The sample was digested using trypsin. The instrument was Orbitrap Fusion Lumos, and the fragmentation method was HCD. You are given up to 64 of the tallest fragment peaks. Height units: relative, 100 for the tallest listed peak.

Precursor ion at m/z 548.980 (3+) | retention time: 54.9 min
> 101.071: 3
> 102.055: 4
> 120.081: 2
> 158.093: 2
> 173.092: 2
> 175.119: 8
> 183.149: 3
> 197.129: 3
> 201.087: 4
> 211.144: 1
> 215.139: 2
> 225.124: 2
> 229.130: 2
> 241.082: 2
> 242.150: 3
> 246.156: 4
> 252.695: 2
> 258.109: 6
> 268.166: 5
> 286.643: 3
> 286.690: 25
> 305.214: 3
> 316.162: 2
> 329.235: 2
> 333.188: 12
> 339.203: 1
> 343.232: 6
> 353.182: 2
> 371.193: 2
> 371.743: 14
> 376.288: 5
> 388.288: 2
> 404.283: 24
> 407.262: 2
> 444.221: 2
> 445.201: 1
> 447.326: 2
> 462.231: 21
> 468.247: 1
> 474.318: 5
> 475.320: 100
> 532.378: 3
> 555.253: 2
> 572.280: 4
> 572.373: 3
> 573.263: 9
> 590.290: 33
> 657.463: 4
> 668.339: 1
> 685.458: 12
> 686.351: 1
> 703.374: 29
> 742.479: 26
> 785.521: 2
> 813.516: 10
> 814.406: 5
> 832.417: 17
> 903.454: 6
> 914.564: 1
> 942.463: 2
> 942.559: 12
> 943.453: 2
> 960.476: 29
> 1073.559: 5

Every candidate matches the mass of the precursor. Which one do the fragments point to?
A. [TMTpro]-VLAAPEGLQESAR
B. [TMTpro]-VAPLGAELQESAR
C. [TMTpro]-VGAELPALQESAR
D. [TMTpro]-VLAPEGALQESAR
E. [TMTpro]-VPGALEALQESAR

It's B: [TMTpro]-VAPLGAELQESAR.

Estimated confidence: 0.99
Fragment matches: 175.119 (y1), 246.156 (y2), 333.188 (y3), 462.231 (y4), 590.290 (y5), 703.374 (y6), 832.417 (y7), 903.454 (y8), 960.476 (y9), 1073.559 (y10), 404.283 (b1), 475.320 (b2), 572.373 (b3), 685.458 (b4), 742.479 (b5), 813.516 (b6), 942.559 (b7), 158.093 (y1-NH3), 229.130 (y2-NH3), 316.162 (y3-NH3), 444.221 (y4-H2O), 445.201 (y4-NH3), 572.280 (y5-H2O), 573.263 (y5-NH3), 286.643 (y5-H2O 2+), 686.351 (y6-NH3), 814.406 (y7-H2O), 942.463 (y9-H2O), 943.453 (y9-NH3), 376.288 (a1), 447.326 (a2), 657.463 (a4), 785.521 (a6), 914.564 (a7), 173.092 (int AE-CO), 183.149 (int PL-CO), 201.087 (int AE), 211.144 (int PL), 242.150 (int LQ), 258.109 (int QE), 268.166 (int PLG), 339.203 (int APLG), 353.182 (int ELQ-H2O), 371.193 (int ELQ), 468.247 (int PLGAE), 101.071 (imm(Q)), 102.055 (imm(E)), 305.214 (tag ion)